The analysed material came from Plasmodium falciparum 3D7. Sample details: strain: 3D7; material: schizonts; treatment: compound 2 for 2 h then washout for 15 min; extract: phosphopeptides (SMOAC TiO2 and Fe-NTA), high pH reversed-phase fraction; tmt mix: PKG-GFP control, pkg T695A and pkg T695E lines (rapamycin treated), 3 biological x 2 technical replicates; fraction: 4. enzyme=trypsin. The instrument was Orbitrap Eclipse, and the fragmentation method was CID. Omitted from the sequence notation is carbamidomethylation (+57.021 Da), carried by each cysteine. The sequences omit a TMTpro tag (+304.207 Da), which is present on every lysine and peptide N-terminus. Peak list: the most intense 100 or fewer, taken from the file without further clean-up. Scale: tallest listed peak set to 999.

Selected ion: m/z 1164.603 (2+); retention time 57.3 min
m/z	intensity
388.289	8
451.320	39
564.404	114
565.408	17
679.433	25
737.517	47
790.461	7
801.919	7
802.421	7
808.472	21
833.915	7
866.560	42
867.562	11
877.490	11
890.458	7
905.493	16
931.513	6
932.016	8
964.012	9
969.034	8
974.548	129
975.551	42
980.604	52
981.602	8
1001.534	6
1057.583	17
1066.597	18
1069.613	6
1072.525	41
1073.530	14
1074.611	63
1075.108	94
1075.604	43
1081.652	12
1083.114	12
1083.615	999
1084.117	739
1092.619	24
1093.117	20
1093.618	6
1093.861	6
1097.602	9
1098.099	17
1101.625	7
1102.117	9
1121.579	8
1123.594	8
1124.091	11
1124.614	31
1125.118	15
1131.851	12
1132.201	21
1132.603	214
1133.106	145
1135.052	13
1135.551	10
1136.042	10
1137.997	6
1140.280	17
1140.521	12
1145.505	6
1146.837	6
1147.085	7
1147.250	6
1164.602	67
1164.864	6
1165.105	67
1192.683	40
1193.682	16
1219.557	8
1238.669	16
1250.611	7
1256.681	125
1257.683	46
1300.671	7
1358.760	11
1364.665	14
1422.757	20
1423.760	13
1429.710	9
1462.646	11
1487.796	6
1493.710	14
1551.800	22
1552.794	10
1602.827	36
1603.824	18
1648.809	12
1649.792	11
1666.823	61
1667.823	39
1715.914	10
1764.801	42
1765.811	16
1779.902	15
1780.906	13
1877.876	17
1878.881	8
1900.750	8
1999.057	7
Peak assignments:
451.320,y1
564.404,y2
679.433,y3
808.472,y4
1072.525,y6
1219.557,y7
1462.646,y9
737.517,b1
866.560,b2
980.604,b3
1256.681,b5
1764.801,b9
1877.876,b10
790.461,y4-H2O
877.490,y5-H3PO4
974.548,y6-H3PO4
1121.579,y7-H3PO4
1364.665,y9-H3PO4
1493.710,y10-H3PO4
1092.619,b4-NH3
1192.683,b5-CH4SO
1238.669,b5-H2O
1422.757,b7-H3PO4
1551.800,b8-H3PO4
1666.823,b9-H3PO4
833.915,b9-H3PO4²⁺
1779.902,b10-H3PO4
890.458,b10-H3PO4²⁺
1132.603,p-CH4SO²⁺
1164.602,p²⁺
565.408,y2+i
867.562,b2+i
975.551,y6-H3PO4+i
981.602,b3+i
1073.530,y6+i
1093.618,b4-NH3+i
1133.106,p-CH4SO²⁺+i
1165.105,p²⁺+i
1193.682,b5-CH4SO+i
1257.683,b5+i
1423.760,b7-H3PO4+i
1552.794,b8-H3PO4+i
1667.823,b9-H3PO4+i
1765.811,b9+i
1780.906,b10-H3PO4+i
1878.881,b10+i
Shortlist:
1) KENEM[Oxidation]PS[Phospho]EDLK	99%
Share of listed intensity explained: 41%
Bond coverage: 9 of 10
Protein's organism: Plasmodium falciparum
Precursor neutral mass: 2327.191 Da
Residues the ladder does not order: P6-S7